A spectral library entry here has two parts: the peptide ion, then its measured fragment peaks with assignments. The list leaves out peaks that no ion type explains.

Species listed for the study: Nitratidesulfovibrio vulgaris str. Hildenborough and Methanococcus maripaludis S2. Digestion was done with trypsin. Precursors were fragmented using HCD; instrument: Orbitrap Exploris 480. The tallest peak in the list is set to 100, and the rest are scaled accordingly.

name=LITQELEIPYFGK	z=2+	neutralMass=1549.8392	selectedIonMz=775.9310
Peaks
101.071 | 10 (imm. Q); 102.055 | 15 (imm. E); 120.081 | 48 (imm. F); 129.103 | 75 (y(1)-H2O); 130.087 | 10 (y(1)-NH3); 136.076 | 18 (imm. Y); 147.113 | 19 (y(1)); 199.181 | 40 (a(2)); 204.135 | 10 (y(2)); 227.177 | 24 (b(2));
230.114 | 20 (int(TQ)); 351.204 | 18 (y(3)); 359.158 | 16 (int(TQE)); 611.321 | 100 (y(5)); 724.405 | 21 (y(6)); 767.413 | 9 (prec-NH3^2); 827.456 | 11 (b(7)); 853.449 | 22 (y(7)); 966.537 | 24 (y(8)); 1095.573 | 28 (y(9));
1324.682 | 20 (y(11))
//
Confidence in the match: near certain, 98%

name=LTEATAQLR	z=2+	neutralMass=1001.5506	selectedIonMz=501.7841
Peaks
102.055 | 6 (imm. E); 175.120 | 16 (y(1)); 187.145 | 35 (a(2)); 197.129 | 19 (b(2)-H2O); 203.104 | 7 (int(TE-CO)); 215.140 | 22 (b(2)); 231.099 | 11 (int(TE)); 271.177 | 3 (y(2)-NH3); 288.204 | 13 (y(2)); 302.136 | 5 (int(TEA));
326.172 | 10 (b(3)-H2O); 416.264 | 10 (y(3)); 487.302 | 19 (y(4)); 492.779 | 4 (prec-H2O^2); 588.349 | 44 (y(5)); 659.386 | 67 (y(6)); 770.418 | 11 (y(7)-H2O); 788.429 | 100 (y(7)); 871.469 | 5 (y(8)-H2O); 889.478 | 36 (y(8))
//
Confidence in the match: near certain, 99%

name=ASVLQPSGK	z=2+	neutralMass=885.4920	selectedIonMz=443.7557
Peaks
129.103 | 100 (y(1)-H2O); 131.082 | 10 (a(2)); 147.113 | 9 (y(1)); 159.077 | 11 (b(2)); 204.135 | 7 (y(2)); 240.135 | 20 (b(3)-H2O); 258.145 | 6 (b(3)); 291.168 | 4 (y(3)); 370.214 | 4 (y(4)-H2O); 388.221 | 68 (y(4));
498.270 | 12 (y(5)-H2O); 499.253 | 22 (y(5)-NH3); 516.280 | 11 (y(5)); 629.365 | 44 (y(6)); 728.434 | 17 (y(7)); 815.466 | 8 (y(8))
//
Confidence in the match: near certain, 99%

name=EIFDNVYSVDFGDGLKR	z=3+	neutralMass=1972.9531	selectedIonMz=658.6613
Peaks
120.081 | 91 (imm. F); 136.076 | 20 (imm. Y); 175.119 | 21 (y(1)); 186.124 | 12 (int(NV-CO)); 214.119 | 9 (int(NV)); 215.140 | 100 (a(2)); 225.124 | 7 (b(2)-H2O); 230.078 | 21 (int(DN)); 235.109 | 8 (int(FD-CO)); 243.134 | 20 (b(2));
263.104 | 21 (int(FD)); 329.146 | 14 (int(DNV)); 377.144 | 36 (int(FDN)); 396.724 | 11 (y(7)^2); 454.236 | 14 (y(8)^2); 473.320 | 24 (y(4)); 476.214 | 14 (int(FDNV)); 503.771 | 14 (y(9)^2); 547.287 | 27 (y(10)^2); 588.350 | 8 (y(5));
628.818 | 59 (y(11)^2); 645.370 | 36 (y(6)); 678.353 | 13 (y(12)^2); 700.330 | 11 (b(6)-H2O); 735.375 | 15 (y(13)^2); 784.373 | 10 (y(14)-NH3^2); 792.439 | 43 (y(7)); 792.889 | 20 (y(14)^2); 866.423 | 21 (y(15)^2); 907.465 | 68 (y(8));
1006.534 | 23 (y(9)); 1093.567 | 60 (y(10)); 1256.629 | 54 (y(11))
//
Confidence in the match: near certain, 99%